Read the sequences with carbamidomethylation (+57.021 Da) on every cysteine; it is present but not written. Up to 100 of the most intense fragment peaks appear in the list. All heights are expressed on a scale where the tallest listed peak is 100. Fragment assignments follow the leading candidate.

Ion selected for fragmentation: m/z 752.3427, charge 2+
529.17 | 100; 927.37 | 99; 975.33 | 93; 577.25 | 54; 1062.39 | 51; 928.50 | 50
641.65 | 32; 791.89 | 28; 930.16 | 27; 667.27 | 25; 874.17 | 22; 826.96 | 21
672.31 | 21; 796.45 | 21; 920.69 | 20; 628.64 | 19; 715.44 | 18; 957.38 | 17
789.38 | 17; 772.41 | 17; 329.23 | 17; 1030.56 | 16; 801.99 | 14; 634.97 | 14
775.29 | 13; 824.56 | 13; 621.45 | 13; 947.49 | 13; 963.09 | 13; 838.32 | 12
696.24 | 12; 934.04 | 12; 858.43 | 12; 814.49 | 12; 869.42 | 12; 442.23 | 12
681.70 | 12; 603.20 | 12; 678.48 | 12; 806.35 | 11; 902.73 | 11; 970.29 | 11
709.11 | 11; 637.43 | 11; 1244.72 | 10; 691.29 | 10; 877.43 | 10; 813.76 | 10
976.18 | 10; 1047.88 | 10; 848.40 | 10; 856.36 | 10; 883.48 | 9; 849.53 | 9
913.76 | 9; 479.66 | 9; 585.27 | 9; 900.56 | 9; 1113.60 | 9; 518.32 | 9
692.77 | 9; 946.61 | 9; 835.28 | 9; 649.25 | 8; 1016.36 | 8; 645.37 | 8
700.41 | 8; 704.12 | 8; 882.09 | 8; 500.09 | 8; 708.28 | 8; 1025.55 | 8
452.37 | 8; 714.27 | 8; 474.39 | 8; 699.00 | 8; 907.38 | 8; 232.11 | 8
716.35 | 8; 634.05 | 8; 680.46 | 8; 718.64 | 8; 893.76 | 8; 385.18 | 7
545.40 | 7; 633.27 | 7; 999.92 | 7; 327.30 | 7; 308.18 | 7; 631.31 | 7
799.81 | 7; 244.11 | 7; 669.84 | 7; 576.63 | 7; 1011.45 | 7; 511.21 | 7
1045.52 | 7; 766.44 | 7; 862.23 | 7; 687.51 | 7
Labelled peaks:
| m/z | ion |
|---|---|
| 244.11 | y2 +PK |
| 442.23 | y4 +PT |
| 529.17 | y5 +S |
| 715.44 | y6 +W |
| 772.41 | y7 +G |
| 1030.56 | y9 +EE |
| 631.31 | y11 2+ +CA |
| 474.39 | b4 |
| 603.20 | b5 +E |
| 789.38 | b7 +EG |
| 975.33 | b8 +W |
| 1062.39 | b9 +S |
| 327.30 | y3-H2O |
| 511.21 | y5-H2O |
| 883.48 | y8-H2O |
| 385.18 | b3-H2O |
| 585.27 | b5-H2O |
| 714.27 | b6-H2O |
| 957.38 | b8-H2O |
| 716.35 | y6 isotope |
| 976.18 | b8 isotope |
Proposed sequence: [+27.9949]-ITCAEEGWSPTPK
Match probability: 0.85
Mods: formylation on the N-terminus
Formula: C65H98N16O23S
Cleavages seen: 8 of 12
Protein match: Complement factor H-related protein 2 (CFHR2, P36980)
Order taken from the database: I1-T2, C3-A4, P10-T11, P12-K13

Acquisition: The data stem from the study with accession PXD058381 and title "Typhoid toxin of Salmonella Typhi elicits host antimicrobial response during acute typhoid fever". Derived from Homo sapiens. Sample conditions: material: blood plasma, immunodepleted of 14 abundant proteins. The protease here was trypsin. MS/MS on LTQ Orbitrap Elite, fragmentation by CID. Fragment masses are of low resolution, good to about 0.5 m/z.